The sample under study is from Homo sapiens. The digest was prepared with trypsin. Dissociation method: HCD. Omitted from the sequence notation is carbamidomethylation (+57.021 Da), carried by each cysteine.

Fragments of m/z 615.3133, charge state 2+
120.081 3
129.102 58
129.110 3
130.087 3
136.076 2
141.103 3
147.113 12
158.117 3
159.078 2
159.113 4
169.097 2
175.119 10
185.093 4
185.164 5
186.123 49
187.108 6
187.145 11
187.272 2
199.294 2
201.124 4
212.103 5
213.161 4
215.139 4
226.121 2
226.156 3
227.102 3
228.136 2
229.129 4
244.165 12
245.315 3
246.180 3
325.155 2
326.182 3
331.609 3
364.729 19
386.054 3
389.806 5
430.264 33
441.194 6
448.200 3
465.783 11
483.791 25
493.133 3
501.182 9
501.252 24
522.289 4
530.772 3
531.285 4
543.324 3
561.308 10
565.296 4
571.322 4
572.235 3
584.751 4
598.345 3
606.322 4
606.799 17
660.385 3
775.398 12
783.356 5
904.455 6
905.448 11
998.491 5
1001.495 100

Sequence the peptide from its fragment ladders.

Precursor m/z = 615.3133, charge = 2+, neutral mass = 1228.612 Da.

For the y series, read from the C-terminus and start from water plus a proton (19.018):
y1 147.113: +128.095 = K
y2 246.180: +99.067 = V
y4 430.264: +184.084 = a gap (could be P + S, in either order)
y5 561.308: +131.044 = M
y6 660.385: +99.077 = V
y7 775.398: +115.013 = D
y8 904.455: +129.057 = E
y9 1001.495: +97.040 = P
Last y -> MH+ (whole peptide): 228.12 = a gap (could be D + L/I, or E + V, in either order)

b series from the N-terminal end, starting value H+ (1.007):
b2 229.129: +228.122 = a gap (could be D + L/I, or E + V, in either order)
b3 326.182: +97.053 = P

Result: {228.122}PEDVM{184.084}VK, incomplete where a mass is shown.

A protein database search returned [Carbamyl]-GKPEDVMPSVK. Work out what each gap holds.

Gap 228.122 -> [Carbamyl]-GK (228.122)
Gap 184.084 -> PS (184.085)
Whole peptide: calculated 1228.612 Da, measured 1228.612.

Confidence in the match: secure
Peak identities: y9 at 1001.495; y1-H2O at 129.102; y4 at 430.264; y9++ at 501.252; p-NH3++ at 606.799; y7 at 775.398; y1 at 147.113; y5 at 561.308; int(SV) at 187.108; y8 at 904.455; b2-NH3 at 212.103; int(SV-CO) at 159.113; b2 at 229.129; y10++ at 565.296; int(PS) at 185.093; int(PEDVM) at 572.235; y1-NH3 at 130.087; y6 at 660.385; int(PE) at 227.102; y2 at 246.180; int(KP) at 226.156; b3 at 326.182; int(SV-H2O) at 169.097